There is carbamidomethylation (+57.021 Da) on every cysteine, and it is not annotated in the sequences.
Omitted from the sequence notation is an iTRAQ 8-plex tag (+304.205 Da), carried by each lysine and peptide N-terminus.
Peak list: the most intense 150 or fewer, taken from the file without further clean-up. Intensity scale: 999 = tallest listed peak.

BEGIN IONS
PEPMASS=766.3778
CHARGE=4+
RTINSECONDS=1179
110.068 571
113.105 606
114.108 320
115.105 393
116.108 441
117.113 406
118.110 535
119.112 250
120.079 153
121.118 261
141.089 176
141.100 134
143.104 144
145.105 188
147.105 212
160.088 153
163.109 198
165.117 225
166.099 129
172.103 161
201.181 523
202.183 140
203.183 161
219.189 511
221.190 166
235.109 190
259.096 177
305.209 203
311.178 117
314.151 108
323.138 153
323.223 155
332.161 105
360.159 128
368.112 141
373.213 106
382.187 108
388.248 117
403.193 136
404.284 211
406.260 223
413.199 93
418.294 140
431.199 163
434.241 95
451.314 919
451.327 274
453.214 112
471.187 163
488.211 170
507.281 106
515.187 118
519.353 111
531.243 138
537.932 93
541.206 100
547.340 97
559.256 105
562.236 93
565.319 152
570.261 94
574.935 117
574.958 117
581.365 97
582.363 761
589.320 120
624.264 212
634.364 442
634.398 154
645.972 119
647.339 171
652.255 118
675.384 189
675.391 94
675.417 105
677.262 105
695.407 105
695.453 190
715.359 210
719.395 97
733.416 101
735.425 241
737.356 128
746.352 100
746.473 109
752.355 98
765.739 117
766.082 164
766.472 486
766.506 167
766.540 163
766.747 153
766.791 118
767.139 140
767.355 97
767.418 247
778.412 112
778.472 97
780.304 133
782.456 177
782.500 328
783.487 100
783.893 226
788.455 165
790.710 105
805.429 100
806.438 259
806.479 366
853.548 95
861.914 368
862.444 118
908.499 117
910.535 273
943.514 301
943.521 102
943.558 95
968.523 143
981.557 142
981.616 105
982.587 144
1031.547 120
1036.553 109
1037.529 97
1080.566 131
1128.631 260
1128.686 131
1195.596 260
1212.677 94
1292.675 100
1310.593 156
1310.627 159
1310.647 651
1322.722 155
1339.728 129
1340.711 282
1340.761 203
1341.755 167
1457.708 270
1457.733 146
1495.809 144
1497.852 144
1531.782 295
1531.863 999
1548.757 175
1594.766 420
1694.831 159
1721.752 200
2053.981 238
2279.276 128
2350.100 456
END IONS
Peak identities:
451.31,y(1) +K
582.36,y(2) +M
695.45,y(3) +I
910.54,y(6) +GAS
981.56,y(7) +A
1128.63,y(8) +F
1339.73,y(10) +PN
406.26,b(1) +T
519.35,b(2) +L
634.36,b(3) +D
735.43,b(4) +T
943.51,b(6) +AH
1080.57,b(7) +H
1195.60,b(8) +D
1310.63,b(9) +D
1457.71,b(10) +F
1594.77,b(11) +H
861.91,b(12)++ +Q
574.94,b(12)+++
1322.72,y(10)-NH3
788.46,b(5)-H2O
2350.10,b(19)-NH3
314.15,internal-SIM-H2O
332.16,internal-SIM
515.19,internal-HDDF
113.11,tag reporter
114.11,tag reporter
115.11,tag reporter
116.11,tag reporter
117.11,tag reporter
118.11,tag reporter
119.11,tag reporter
121.12,tag reporter
Proposed peptide: TLDTAHHDDFHQPNFAGASIMK as its M+1 isotope, low / TLDTAHHDDFHQPN(+0.98)FAGASIMK, low
The 1 Da shift has two readings: isotope or deamidation.

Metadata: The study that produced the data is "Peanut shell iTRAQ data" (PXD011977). The sample originates from Arachis hypogaea. Conditions of this sample: run type: fraction series; material: shell; extract: high-pH reversed-phase peptide fraction; itraq channels: mixed treatment conditions. Digestion was done with trypsin. Spectra from TripleTOF 5600.